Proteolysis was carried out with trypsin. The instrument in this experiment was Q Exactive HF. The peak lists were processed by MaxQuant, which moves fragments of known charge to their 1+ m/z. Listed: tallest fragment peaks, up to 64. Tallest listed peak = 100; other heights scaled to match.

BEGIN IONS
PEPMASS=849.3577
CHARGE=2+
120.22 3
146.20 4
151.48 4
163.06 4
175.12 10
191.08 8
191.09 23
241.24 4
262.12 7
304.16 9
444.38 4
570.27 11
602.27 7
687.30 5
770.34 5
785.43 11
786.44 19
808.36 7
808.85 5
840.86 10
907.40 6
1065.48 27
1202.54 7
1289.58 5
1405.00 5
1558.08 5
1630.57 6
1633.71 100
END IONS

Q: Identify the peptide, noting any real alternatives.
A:
1. FNM(+15.99)SHGTHAEHEER [0.99]

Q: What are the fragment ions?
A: 175.12 (y1); 262.12 (b2); 304.16 (y2); 570.27 (y4); 770.34 (y6); 907.40 (y7); 1065.48 (y9); 1202.54 (y10); 1289.58 (y11)

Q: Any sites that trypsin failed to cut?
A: None.

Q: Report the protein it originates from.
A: Pyruvate kinase (pyk1, A0ABY3YYB1), residues 33 to 46.